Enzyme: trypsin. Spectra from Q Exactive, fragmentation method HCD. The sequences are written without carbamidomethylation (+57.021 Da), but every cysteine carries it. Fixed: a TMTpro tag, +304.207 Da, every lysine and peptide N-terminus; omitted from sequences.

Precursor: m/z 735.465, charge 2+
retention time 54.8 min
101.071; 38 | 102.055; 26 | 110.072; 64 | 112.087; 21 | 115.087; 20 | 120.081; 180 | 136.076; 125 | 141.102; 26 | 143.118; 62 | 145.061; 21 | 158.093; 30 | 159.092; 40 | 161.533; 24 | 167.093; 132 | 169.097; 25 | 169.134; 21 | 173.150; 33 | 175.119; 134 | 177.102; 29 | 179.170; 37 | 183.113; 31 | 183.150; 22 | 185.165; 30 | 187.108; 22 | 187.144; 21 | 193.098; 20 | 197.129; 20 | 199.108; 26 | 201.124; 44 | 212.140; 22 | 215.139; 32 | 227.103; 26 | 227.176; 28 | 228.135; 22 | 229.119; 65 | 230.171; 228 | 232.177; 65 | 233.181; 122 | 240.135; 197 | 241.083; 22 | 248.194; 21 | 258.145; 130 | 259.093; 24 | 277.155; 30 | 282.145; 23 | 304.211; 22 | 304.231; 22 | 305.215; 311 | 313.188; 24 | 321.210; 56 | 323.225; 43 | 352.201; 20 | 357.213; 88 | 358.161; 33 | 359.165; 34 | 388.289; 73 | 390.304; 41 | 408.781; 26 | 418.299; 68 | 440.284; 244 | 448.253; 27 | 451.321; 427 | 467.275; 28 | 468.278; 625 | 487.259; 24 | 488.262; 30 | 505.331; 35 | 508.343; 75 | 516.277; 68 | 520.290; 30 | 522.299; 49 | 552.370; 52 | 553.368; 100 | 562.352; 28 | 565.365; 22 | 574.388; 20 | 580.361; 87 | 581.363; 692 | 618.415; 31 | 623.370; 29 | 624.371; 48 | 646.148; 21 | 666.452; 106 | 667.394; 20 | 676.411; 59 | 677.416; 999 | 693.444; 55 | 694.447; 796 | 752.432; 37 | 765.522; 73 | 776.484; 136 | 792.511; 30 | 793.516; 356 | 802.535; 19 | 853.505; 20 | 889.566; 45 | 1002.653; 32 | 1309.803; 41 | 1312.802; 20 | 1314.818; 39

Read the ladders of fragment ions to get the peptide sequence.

A neutral mass of 1468.915 Da follows from the precursor at m/z 735.465 with charge 2+.

y ladder (C-terminus first), start = water + proton (19.018):
y1 451.321: +432.303 = K(+304.21)
y2 580.361: +129.040 = E
y3 677.416: +97.055 = P
y4 776.484: +99.068 = V
y5 889.566: +113.082 = L/I
y6 1002.653: +113.087 = L/I
Mass difference, last y ion to MH+: 467.27 = Y with the terminal +304.21

For the b series, read from the N-terminus and start from a proton (1.007):
b1 468.278: +467.271 = Y with the terminal +304.21
b2 581.363: +113.085 = L/I
b3 694.447: +113.084 = L/I
b4 793.516: +99.069 = V
MH+ - H2O - last b ion: 658.40 = a gap that this step does not resolve

Peptide match YLLVPEK; calc. mass 1468.915 Da. The masses do not tell L from I, so that choice is not read from the ladders.

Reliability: confident, 99%
Ions assigned: {"immonium E": 102.055, "immonium Y": 136.076, "int. VP-CO": 169.134, "int. VP": 197.129, "int. PE-CO": 199.108, "int. PE": 227.103, "int. LL": 227.176, "whole tag": 305.215, "a1": 440.284, "y1": 451.321, "b1": 468.278, "a2": 553.368, "y2-H2O": 562.352, "y2": 580.361, "b2": 581.363, "a3": 666.452, "y3": 677.416, "b3": 694.447, "a4": 765.522, "y4": 776.484, "b4": 793.516, "y5": 889.566, "y6": 1002.653}